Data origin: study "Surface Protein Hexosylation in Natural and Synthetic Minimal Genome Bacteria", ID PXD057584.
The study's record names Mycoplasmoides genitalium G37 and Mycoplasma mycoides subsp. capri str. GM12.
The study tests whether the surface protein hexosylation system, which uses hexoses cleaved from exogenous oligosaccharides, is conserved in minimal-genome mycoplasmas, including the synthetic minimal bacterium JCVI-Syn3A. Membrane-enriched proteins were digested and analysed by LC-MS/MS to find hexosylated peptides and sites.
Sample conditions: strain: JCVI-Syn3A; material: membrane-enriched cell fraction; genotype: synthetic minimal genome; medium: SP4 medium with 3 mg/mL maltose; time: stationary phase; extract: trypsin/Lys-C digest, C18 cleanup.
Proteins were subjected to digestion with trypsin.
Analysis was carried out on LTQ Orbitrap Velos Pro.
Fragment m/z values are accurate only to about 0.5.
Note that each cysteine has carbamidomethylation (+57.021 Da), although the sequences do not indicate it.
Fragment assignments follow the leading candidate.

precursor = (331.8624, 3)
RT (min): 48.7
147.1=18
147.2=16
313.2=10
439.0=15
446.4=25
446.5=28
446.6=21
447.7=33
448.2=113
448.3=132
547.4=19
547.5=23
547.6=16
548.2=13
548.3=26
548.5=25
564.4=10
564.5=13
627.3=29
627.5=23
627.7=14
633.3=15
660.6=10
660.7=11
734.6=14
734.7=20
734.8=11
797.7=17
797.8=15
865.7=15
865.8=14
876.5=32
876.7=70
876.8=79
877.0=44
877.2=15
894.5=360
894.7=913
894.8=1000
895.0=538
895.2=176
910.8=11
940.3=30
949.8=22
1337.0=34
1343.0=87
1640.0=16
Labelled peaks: y8 894.8, y8^2 448.2, y8-18 876.7, y4 446.5, b5 548.3, y5 547.5, b7 734.7, y7 797.7, y6 660.6
Shortlist:
1. VPHITDAIK 90%
Mods: none
Molecular formula: C45H76N12O13
Mass error: -0.1 ppm
Source protein: CTP synthase (pyrG, Q6MUA3)
Neutral mass: 992.565 Da
Peptide ends: one end was not made by the enzyme
Residues whose order the peaks leave open: D6-A7, I8-K9